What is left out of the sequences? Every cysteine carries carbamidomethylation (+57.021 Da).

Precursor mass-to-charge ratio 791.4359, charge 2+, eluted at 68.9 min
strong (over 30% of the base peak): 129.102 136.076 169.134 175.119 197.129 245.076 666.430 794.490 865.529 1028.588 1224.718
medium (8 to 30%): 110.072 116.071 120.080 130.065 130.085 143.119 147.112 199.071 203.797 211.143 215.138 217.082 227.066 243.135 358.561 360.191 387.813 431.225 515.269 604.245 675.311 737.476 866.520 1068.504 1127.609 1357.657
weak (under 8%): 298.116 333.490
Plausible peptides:
  EDIPVYAGAPAPLLR (confidence 99%)
Calculated mass: 1580.8562 Da; Mass error: +0.6 ppm; Matched intensity: 69%; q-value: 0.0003; Order not shown by the fragments: E1-D2, P4-V5, P10-L14
Peak identities: 136.076 is imm Y, 169.134 is internal PV-28, 175.119 is y1, 197.129 is internal PV, 211.143 is internal IP, 217.082 is a2, 227.066 is b2-18, 245.076 is b2, 360.191 is internal PVY, 666.430 is y6, 737.476 is y7, 794.490 is y8, 865.529 is y9, 1028.588 is y10, 1224.718 is y12

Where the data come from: Digestion: trypsin. Acquisition: HCD on Q Exactive.